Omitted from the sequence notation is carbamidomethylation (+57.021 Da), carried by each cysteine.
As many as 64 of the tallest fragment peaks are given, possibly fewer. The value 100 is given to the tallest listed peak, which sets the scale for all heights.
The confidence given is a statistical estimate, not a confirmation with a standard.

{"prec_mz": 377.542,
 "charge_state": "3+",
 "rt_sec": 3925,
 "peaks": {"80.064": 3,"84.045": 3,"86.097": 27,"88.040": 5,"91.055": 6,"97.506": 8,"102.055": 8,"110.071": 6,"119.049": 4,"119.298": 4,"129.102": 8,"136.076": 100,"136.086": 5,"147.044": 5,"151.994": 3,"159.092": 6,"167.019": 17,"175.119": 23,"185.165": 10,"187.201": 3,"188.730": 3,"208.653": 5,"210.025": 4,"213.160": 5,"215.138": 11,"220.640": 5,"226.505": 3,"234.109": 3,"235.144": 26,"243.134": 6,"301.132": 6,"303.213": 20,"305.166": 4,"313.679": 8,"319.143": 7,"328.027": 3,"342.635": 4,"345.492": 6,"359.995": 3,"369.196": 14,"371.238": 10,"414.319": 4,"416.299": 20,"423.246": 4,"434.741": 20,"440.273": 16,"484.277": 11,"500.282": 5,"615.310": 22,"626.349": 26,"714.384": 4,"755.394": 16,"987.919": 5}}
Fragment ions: 175.119 is y1; 303.213 is y2; 440.273 is y3; 220.640 is y3++; 626.349 is y4; 313.679 is y4++; 755.394 is y5; 434.741 is y6++; 484.277 is y7++; 423.246 is y3-NH3; 305.166 is y4-NH3++; 369.196 is y5-H2O++; 235.144 is a2; 185.165 is int(VL-CO); 213.160 is int(VL); 215.138 is int(LE-CO); 243.134 is int(LE); 84.045 is immonium E-H2O; 86.097 is immonium L/I; 102.055 is immonium E; 110.071 is immonium H; 136.076 is immonium Y; 159.092 is immonium W
Best match: YVLEWHKR, firm, 99%
Mods: none
Bonds covered: 7 of 7
Observed mass: 1129.604 Da
Residues the ladder does not order: none
Likely interfering peptide: RTLEDVLKR/3 at m/z 377.23, with 371.238 is b3; 416.299 is y3; 500.282 is b4; 615.310 is b5

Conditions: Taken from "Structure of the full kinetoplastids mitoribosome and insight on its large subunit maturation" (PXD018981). Organisms in this study: Leishmania tarentolae and Trypanosoma cruzi cruzi. The sample was digested using trypsin. The mass spectrometer used for acquisition was Q Exactive.